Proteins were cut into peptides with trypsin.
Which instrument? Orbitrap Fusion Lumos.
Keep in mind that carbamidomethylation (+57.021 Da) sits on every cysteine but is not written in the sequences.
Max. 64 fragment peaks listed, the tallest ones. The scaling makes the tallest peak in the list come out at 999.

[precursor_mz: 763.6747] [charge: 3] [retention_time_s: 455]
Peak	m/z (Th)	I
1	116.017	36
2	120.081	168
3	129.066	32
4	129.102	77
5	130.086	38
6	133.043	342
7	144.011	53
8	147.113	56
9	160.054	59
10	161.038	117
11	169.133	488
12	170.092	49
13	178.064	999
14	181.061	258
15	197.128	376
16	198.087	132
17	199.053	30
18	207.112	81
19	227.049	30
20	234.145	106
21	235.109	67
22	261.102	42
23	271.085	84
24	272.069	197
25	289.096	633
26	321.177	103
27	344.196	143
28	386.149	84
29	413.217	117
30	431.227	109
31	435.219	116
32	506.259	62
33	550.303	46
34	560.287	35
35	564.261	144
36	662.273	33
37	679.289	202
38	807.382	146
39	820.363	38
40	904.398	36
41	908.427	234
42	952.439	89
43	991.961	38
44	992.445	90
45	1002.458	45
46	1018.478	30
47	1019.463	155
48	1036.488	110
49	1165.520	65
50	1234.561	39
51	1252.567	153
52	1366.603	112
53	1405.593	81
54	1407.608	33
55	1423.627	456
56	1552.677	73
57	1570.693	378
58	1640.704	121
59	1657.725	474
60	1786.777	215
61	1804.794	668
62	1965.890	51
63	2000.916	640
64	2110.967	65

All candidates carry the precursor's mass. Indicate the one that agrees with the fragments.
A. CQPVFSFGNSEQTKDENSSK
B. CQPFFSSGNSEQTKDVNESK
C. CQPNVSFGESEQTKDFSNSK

Option A.

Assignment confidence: almost certain
Interpreted peaks:
immonium F 120.081
y1-H2O 129.102
y1-NH3 130.086
a1 133.043
y1 147.113
int. PV-CO 169.133
int. PV 197.128
int. FS-CO 207.112
y2 234.145
int. FS 235.109
a2 261.102
b2-H2O 271.085
b2-NH3 272.069
b2 289.096
y3 321.177
int. PVF 344.196
b3 386.149
int. PVFS 431.227
y4 435.219
y5 564.261
y6 679.289
y7 807.382
y15-H2O++ 820.363
y8 908.427
y17++ 952.439
y18-H2O++ 991.961
y18-NH3++ 992.445
y9-H2O 1018.478
y9-NH3 1019.463
y9 1036.488
y11-H2O 1234.561
y11 1252.567
y12 1366.603
y13 1423.627
y14-H2O 1552.677
y14 1570.693
y15-NH3 1640.704
y15 1657.725
y16-H2O 1786.777
y16 1804.794
y18 2000.916
y19-H2O 2110.967